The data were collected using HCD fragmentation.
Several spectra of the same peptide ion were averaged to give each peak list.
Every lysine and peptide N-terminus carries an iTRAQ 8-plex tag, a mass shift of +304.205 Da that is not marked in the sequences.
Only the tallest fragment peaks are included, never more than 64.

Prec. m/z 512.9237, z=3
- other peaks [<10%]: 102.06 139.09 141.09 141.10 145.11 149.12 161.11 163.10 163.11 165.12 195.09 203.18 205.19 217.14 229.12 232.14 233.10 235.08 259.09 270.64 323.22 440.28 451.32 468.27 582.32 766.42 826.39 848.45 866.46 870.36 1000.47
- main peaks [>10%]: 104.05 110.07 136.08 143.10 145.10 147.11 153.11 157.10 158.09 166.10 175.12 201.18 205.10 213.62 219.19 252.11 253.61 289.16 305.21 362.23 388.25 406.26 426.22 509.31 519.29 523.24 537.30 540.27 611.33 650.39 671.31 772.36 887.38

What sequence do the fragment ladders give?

Given a precursor m/z of 512.9237 and a charge of 3+, the neutral mass equals 1535.749 Da.

y series (read from the C-terminus; start 19.018, water plus a proton):
y1 175.12: +156.10 = R
y2 232.14: +57.02 = G
y3 289.16: +57.02 = G
y4 426.22: +137.06 = H
y5 540.27: +114.05 = N
y6 671.31: +131.04 = M
y7 772.36: +101.05 = T
y8 887.38: +115.02 = D
y9 1000.47: +113.09 = L/I
Subtract the last y ion from the whole peptide (MH+): 536.29 = possibly M + T, after taking off the terminal +304.21

b-ion ladder, read starting at the N-terminus, from a single proton (1.007):
b1 406.26: +405.25 = T with the terminal +304.21
b2 537.30: +131.04 = M
b3 650.39: +113.09 = L/I
b5 866.46: +216.07 = possibly D + T, or E + S

TMLDTMNHGGR matches; calculated mass 1535.749 Da. The ladders do not distinguish L from I.

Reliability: high, 99%
Marked peaks:
  104.05 immonium M
  110.07 immonium H
  158.09 y1-NH3
  175.12 y1
  195.09 HG internal
  205.10 y4-NH3^2
  213.62 y4^2
  229.12 LD internal
  232.14 y2
  233.10 TM internal
  252.11 NH internal
  270.64 y5^2
  289.16 y3
  305.21 tag ion
  406.26 b1
  426.22 y4
  509.31 a2
  519.29 b2-H2O
  523.24 y5-NH3
  537.30 b2
  540.27 y5
  650.39 b3
  671.31 y6
  772.36 y7
  848.45 b5-H2O
  866.46 b5
  870.36 y8-NH3
  887.38 y8
  1000.47 y9